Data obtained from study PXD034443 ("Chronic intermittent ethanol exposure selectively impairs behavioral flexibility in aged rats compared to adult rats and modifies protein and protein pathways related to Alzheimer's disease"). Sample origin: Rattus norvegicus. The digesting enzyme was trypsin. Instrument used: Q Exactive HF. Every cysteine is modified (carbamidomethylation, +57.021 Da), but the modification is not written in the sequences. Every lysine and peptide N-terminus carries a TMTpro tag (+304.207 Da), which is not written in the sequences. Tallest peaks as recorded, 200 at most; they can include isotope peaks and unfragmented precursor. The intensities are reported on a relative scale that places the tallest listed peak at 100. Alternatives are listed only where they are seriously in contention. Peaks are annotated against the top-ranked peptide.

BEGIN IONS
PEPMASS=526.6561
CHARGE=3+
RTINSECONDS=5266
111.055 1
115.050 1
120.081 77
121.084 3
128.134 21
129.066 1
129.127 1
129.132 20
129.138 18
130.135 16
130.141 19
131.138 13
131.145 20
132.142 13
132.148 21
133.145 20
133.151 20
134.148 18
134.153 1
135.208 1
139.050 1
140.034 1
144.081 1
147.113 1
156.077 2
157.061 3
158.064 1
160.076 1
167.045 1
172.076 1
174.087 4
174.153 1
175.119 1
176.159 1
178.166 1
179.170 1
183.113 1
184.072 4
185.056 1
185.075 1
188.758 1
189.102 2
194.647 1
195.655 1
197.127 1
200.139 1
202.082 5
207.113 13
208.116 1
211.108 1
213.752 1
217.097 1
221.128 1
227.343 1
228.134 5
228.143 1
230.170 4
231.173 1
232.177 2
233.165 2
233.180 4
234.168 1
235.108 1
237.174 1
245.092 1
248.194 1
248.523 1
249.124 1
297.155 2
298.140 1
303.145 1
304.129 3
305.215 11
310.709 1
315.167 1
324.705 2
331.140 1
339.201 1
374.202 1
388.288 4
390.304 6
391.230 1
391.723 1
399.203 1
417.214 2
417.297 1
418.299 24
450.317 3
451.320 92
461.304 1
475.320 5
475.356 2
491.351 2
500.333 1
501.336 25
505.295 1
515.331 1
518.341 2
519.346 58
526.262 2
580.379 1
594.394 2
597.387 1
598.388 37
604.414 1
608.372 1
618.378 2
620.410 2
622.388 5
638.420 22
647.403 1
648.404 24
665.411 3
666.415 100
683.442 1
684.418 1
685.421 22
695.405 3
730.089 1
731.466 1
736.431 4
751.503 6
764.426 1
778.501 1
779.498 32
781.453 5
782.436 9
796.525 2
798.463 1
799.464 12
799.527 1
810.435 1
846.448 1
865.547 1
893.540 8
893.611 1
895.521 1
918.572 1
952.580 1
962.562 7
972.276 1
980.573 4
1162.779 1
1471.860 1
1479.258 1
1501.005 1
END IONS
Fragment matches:
ion	m/z
y1+	451.32
y2+	598.39
y3+	685.42
y4+	799.46
b1+	418.30
b2+	519.35
b3+	666.42
b4+	779.50
b5+	893.54
b6+	980.57
y2-H2O+	580.38
y4-H2O+	781.45
y4-NH3+	782.44
y4-H2O++	391.23
y4-NH3++	391.72
y5-NH3+	895.52
b2-H2O+	501.34
b3-H2O+	648.40
b6-H2O+	962.56
a1+	390.30
a2+	491.35
a3+	638.42
a4+	751.50
a5+	865.55
a6+	952.58
NS-CO internal	174.09
NS-H2O internal	184.07
LN-CO internal	200.14
NS internal	202.08
SF-CO internal	207.11
SF-H2O internal	217.10
TF-CO internal	221.13
LN internal	228.13
SF internal	235.11
TF internal	249.12
LNS-H2O internal	297.16
LNS internal	315.17
imm F	120.08
cleaved tag	305.22
reporter	128.13
reporter	129.13
reporter	129.13
reporter	129.14
reporter	130.14
reporter	130.14
reporter	131.14
reporter	131.15
reporter	132.14
reporter	132.15
reporter	133.15
reporter	133.15
reporter	134.15
reporter	134.15
imm F 13C	121.08
NS-H2O internal 13C	185.08
SF-CO internal 13C	208.12
Ranking:
#1 LTFLNSFK - 99%
Modified residues: only the fixed ones; Elemental formula: C63[13C]14H122N12[15N]4O18; Precursor mass error: -0.6 ppm; Cleavages seen: 7 of 7; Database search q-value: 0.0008; Order not fixed by the main ion series: none